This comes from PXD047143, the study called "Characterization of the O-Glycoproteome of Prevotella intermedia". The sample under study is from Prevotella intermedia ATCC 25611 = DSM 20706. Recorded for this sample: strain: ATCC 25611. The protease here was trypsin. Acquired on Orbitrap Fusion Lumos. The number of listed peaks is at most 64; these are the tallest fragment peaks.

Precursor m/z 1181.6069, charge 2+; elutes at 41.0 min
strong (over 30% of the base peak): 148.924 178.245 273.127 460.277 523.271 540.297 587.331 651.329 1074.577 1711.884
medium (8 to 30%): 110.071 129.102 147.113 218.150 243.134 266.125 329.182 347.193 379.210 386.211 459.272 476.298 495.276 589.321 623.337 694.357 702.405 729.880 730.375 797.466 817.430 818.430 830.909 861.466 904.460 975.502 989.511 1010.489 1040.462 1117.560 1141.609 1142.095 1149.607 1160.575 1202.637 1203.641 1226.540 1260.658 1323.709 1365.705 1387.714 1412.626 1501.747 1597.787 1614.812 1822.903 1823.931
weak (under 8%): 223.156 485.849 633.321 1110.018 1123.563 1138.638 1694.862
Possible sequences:
1. [Delta:H(2)C(2)]-VM[Oxidation]IHQPLGGVQGQASDIEIEAK: 0.90
Theoretical neutral mass: 2361.1998 Da | Error: -0.3 ppm | Cleavages seen: 17 of 21 | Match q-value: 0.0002 | Taxon: Prevotella intermedia | Observed mass: 2361.199 Da | Order not fixed by the main ion series: V1-M2, P6-L7, G12-Q13
Peak labels: y1 = 147.113, y2 = 218.150, y3 = 347.193, y4 = 460.277, y5 = 589.321, y6 = 702.405, y7 = 817.430, y8 = 904.460, y11 = 1160.575, y15 = 1501.747, y17 = 1711.884, b2 = 273.127, b3 = 386.211, b4 = 523.271, b5 = 651.329, b7 = 861.466, b9 = 975.502, b10 = 1074.577, b11 = 1202.637, b13 = 1387.714, b13(2+) = 694.357, b14(2+) = 729.880, b16(2+) = 830.909, y1-18 = 129.102, y3-18 = 329.182, y17-17 = 1694.862, y18-17 = 1822.903, b4-64 = 459.272, b5-64 = 587.331, b5-18 = 633.321, b6-18 = 730.375, b7-64 = 797.466, b11-64 = 1138.638, b13-64 = 1323.709, a4 = 495.276, a5 = 623.337, precursor-64(2+) = 1149.607, int. IE = 243.134, int. HQ = 266.125, int. IHQ = 379.210, immonium H = 110.071, b11 iso1 = 1203.641